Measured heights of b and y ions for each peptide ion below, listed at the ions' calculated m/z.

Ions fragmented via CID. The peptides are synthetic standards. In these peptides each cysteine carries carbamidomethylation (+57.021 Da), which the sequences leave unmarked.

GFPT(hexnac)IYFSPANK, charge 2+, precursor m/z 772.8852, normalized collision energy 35
429.246=0.120 = y4
470.250=0.010 = y8++
516.278=0.190 = y5
663.346=0.060 = y6
670.840=1.000 = y10++
719.361=0.180 = b5
744.374=0.010 = y11++
826.409=0.240 = y7
939.493=0.020 = y8
1029.493=0.360 = b7
1243.620=0.010 = y9
1340.673=0.050 = y10

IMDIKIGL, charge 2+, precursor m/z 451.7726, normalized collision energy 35
245.132=0.240 = b2
360.159=0.070 = b3
395.231=0.040 = y7++
430.302=0.060 = y4
473.243=0.020 = b4
543.386=0.090 = y5
658.413=1.000 = y6
714.422=0.010 = b6
789.454=0.110 = y7

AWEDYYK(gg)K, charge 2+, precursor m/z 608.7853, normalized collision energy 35
258.124=0.490 = b2
358.192=0.010 = y4++
387.166=0.090 = b3
389.251=0.490 = y2
415.706=0.030 = y5++
480.227=0.100 = y6++
502.193=0.160 = b4
535.733=0.060 = b7++
552.314=0.980 = y3
573.267=0.380 = y7++
665.257=0.130 = b5
715.377=0.300 = y4
828.320=0.230 = b6
830.404=0.600 = y5
959.447=1.000 = y6
1070.458=0.400 = b7

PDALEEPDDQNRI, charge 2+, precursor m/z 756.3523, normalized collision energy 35
284.124=0.110 = b3
397.208=0.080 = b4
402.246=0.020 = y3
429.209=0.010 = y7++
526.251=0.130 = b5
530.305=0.110 = y4
645.331=0.120 = y5
650.312=0.030 = y11++
655.293=0.320 = b6
690.805=0.120 = b12++
707.826=0.040 = y12++
857.411=1.000 = y7
867.373=0.060 = b8
982.400=0.080 = b9
986.454=0.430 = y8
1110.459=0.010 = b10
1115.496=0.300 = y9
1228.580=0.070 = y10
1299.618=0.050 = y11

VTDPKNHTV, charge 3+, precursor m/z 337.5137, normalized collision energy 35
110.071=0.010 = immonium H
219.134=0.020 = y2
316.150=0.290 = b3
328.174=0.100 = b6++
348.195=1.000 = y6++
356.193=0.020 = y3
405.709=0.020 = y7++
447.227=0.020 = b8++
456.233=0.120 = y8++
470.236=0.010 = y4

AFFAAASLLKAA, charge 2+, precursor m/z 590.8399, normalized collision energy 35
219.113=0.020 = b2
289.187=0.070 = y3
366.181=0.010 = b3
402.271=0.060 = y4
437.218=0.020 = b4
481.787=0.020 = y10++
508.255=0.060 = b5
510.797=0.450 = b10++
515.355=0.020 = y5
546.316=1.000 = b11++
555.321=0.230 = y11++
579.293=0.140 = b6
602.387=0.030 = y6
666.325=0.020 = b7
673.424=0.030 = y7
744.461=0.010 = y8
779.409=0.040 = b8
815.499=0.010 = y9
892.493=0.200 = b9
962.567=0.020 = y10
1020.588=0.220 = b10
1091.625=0.040 = b11

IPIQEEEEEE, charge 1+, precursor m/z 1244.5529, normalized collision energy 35
452.287=0.050 = b4
581.329=0.120 = b5
710.372=0.210 = b6
793.273=0.030 = y6
839.415=0.400 = b7
921.332=0.130 = y7
968.457=0.670 = b8
1034.416=0.020 = y8
1097.500=1.000 = b9
1131.469=0.190 = y9

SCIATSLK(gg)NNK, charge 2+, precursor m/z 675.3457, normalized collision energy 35
248.070=0.400 = b2
261.156=0.120 = y2
361.154=0.440 = b3
375.199=0.350 = y3
409.230=0.030 = y6++
432.191=0.250 = b4
459.754=0.030 = y7++
488.250=0.050 = b8++
495.272=0.050 = y8++
533.239=0.210 = b5
545.271=0.070 = b9++
551.814=0.310 = y9++
602.293=0.360 = b10++
617.337=0.930 = y4
620.271=0.090 = b6
631.830=0.160 = y10++
730.421=0.420 = y5
733.355=0.100 = b7
817.453=0.850 = y6
918.500=0.990 = y7
975.493=0.360 = b8
989.537=1.000 = y8
1089.536=0.100 = b9
1102.621=0.450 = y9
1203.579=0.170 = b10

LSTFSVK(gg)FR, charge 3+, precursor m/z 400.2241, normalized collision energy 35
175.119=0.070 = y1
201.123=0.270 = b2
282.666=0.470 = y3++
302.171=0.010 = b3
322.187=0.660 = y2
332.200=0.170 = y4++
375.716=0.230 = y5++
439.243=0.030 = b7++
449.239=0.230 = b4
499.775=0.950 = y7++
536.271=0.060 = b5
543.291=1.000 = y8++
564.325=0.510 = y3
635.340=0.040 = b6
663.394=0.070 = y4
750.426=0.190 = y5
897.494=0.020 = y6